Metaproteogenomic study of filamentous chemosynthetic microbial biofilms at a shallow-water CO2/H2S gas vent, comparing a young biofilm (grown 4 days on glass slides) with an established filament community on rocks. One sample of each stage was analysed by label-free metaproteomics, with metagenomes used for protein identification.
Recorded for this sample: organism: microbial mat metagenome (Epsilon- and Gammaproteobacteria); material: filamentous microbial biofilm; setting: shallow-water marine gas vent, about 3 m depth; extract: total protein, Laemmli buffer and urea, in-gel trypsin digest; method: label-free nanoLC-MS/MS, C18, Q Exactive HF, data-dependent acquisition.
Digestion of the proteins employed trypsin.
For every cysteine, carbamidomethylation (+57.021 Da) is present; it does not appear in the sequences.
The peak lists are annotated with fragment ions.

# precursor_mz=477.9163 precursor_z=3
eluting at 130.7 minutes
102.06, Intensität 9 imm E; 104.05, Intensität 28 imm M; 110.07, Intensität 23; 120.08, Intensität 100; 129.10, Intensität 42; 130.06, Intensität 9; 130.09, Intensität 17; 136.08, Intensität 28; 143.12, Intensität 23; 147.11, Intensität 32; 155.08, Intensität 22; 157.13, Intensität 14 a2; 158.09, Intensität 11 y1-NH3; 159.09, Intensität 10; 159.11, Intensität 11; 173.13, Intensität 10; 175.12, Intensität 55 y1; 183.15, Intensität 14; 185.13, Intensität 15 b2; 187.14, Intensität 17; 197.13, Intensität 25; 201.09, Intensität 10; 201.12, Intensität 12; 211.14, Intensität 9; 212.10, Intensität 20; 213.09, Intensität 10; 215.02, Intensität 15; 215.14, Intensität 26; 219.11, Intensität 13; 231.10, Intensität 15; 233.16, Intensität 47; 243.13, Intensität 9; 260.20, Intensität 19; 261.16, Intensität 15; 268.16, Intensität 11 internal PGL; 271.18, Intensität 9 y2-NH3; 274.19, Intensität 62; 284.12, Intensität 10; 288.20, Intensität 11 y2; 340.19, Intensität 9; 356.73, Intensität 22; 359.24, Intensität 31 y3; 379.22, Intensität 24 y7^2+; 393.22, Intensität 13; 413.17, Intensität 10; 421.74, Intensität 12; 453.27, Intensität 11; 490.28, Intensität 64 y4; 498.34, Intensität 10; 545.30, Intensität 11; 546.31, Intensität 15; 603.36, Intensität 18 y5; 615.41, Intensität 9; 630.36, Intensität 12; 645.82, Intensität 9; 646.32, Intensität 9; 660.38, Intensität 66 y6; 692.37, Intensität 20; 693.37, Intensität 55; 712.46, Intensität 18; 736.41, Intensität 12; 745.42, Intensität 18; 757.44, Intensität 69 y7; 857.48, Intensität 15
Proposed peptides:
* IAETEMPGLMALR [0.50]
* IAETEMPGLMAIR [0.50]
The sequence fits with Ile and with Leu.
Neutral mass: 1430.727 Da